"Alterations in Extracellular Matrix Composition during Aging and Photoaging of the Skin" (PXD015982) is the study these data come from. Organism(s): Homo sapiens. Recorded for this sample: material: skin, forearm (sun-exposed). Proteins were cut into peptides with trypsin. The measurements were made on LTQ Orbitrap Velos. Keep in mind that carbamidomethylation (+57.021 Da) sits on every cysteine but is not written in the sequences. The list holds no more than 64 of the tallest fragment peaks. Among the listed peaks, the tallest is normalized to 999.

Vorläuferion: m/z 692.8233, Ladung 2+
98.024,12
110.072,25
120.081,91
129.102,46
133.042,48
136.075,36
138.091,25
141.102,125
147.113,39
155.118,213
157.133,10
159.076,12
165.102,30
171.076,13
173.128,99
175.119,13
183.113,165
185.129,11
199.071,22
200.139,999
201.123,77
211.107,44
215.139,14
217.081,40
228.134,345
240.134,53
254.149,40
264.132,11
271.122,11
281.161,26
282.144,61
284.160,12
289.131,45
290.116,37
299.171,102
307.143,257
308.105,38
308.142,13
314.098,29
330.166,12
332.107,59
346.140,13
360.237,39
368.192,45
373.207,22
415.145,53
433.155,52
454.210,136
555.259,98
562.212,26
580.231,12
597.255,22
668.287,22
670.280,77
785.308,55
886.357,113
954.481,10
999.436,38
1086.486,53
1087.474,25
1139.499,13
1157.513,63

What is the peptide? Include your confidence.
1. NIASITDDTFCK [almost certain]

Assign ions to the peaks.
a2: 200.139
b2: 228.134
y2: 307.143
internal SI-H2O: 183.113
y3: 454.210
y7: 886.357
b3: 299.171
internal SI-CO: 173.128
y4: 555.259
imm(F): 120.081
internal SI: 201.123
y5: 670.280
y10: 1157.513
b3-NH3: 282.144
internal TDD: 332.107
y6: 785.308
y9: 1086.486
internal TDDT: 433.155
imm(C(cam)): 133.042
y1-H2O: 129.102
y2-H2O: 289.131
b4-H2O: 368.192
b2-NH3: 211.107
internal TD: 217.081
y1: 147.113
y8: 999.436
internal FC: 308.105
y2-NH3: 290.116
internal TDD-H2O: 314.098
b3-H2O: 281.161
internal ASIT: 373.207
internal TD-H2O: 199.071
internal IT: 215.139
y10-H2O: 1139.499
internal AS: 159.076
internal ITD: 330.166
internal IA: 185.129
internal IA-CO: 157.133

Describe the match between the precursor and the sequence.
That is an error of -1.4 ppm, since the calculated m/z is 692.8243.

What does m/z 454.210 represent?
m/z 454.210 corresponds to y3, i.e. the last 3 residues (FCK), charge 1+.

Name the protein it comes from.
Mimecan (OGN, P20774), residues 245 to 256.